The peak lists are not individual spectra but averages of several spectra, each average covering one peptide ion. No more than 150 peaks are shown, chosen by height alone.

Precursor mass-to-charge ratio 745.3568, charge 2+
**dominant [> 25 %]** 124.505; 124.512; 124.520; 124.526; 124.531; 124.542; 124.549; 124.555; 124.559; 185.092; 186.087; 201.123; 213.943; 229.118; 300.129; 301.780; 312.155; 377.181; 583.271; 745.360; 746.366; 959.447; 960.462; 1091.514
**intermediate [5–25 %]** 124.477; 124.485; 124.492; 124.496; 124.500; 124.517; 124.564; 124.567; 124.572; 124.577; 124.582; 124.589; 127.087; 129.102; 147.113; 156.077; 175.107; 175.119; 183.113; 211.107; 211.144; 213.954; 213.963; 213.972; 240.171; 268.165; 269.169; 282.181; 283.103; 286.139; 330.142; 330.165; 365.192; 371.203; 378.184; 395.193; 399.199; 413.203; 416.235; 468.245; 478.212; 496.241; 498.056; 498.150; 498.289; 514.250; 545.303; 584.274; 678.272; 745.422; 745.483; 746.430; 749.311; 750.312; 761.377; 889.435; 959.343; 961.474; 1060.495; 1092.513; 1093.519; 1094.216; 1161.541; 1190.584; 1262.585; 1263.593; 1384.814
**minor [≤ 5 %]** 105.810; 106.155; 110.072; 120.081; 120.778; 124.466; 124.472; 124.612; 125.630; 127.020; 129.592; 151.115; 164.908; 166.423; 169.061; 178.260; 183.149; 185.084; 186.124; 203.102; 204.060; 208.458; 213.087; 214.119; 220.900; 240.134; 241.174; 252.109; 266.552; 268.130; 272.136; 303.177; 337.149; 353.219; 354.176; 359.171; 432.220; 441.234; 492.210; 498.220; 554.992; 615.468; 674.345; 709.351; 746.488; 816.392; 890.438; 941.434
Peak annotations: b2-17 = 169.061, y1 = 175.119, b2 = 186.087, a3 = 272.136, b3-17 = 283.103, b3 = 300.129, y3 = 303.177, a4 = 371.203, b4 = 399.199, y4 = 432.220, y5 = 545.303, y6 = 674.345, precursor^2 = 745.360, y7 = 761.377, y8 = 889.435, y8+i = 890.438, y10 = 1091.514, y10+i = 1092.513, y10+2i = 1093.519, y11 = 1190.584
Candidate: ANNVMAQSEIEAGR
How sure: very high, 99%
Modifications: none | Formula: C59H100N20O23S | Intensity explained: 13% | Source protein: Glycine cleavage system transcriptional activator (gcvA, P0A9F6) | Residues: 239-252

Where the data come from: Organism(s): Escherichia coli. The fragments were produced by HCD.